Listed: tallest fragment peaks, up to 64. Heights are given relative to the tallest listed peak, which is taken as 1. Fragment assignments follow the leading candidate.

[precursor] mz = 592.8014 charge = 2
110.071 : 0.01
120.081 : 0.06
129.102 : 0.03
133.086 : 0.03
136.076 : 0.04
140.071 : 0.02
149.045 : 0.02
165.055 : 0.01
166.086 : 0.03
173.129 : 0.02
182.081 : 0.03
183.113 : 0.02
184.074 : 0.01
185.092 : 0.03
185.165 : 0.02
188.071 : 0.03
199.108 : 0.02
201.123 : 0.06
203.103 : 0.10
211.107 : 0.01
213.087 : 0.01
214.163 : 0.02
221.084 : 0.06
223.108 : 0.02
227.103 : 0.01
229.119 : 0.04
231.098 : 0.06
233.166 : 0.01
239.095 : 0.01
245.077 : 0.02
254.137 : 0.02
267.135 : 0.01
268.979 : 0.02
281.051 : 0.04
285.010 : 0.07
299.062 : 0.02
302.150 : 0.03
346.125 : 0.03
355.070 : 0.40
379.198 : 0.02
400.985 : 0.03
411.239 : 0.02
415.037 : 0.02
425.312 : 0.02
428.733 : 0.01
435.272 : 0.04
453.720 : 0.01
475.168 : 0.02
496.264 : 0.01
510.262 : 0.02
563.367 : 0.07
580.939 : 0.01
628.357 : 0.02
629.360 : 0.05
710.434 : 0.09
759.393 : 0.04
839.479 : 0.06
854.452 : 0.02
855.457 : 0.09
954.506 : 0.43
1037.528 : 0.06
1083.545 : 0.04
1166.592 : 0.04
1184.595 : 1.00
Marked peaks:
y1+ +F: 166.086
y3+ +RL: 435.272
y4+ +K: 563.367
y5+ +F: 710.434
y6+ +E: 839.479
y7+ +D: 954.506
y8+ +E: 1083.545
b2+ +TE: 231.098
b3+ +D: 346.125
b4+ +E: 475.168
b7++ +FKR: 453.720
b8++ +L: 510.262
y6-H2O++: 411.239
b2-H2O+: 213.087
a2+: 203.103
parent+: 1184.595
immonium F: 120.081
Candidates:
- TEDEFKRLF: 0.99
Chemical formula: C54H81N13O17
Mass error: +0.8 ppm
Explained intensity: 56%
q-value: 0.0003
Source protein: Splicing factor, proline- and glutamine-rich (SFPQ, P23246)
Protein positions: 309-317

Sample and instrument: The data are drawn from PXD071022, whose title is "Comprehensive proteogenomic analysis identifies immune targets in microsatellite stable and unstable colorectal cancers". Species of origin: Homo sapiens. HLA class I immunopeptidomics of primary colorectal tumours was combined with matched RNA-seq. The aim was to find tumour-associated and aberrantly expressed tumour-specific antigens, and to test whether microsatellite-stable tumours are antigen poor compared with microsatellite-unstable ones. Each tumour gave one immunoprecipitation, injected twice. The sample: material: primary tumor tissue (large intestine); clinical group: colorectal adenocarcinoma; extract: HLA class I peptides (W6/32 immunoprecipitation). Digestion: none; peptides measured without protease treatment. Recorded on Orbitrap Ascend.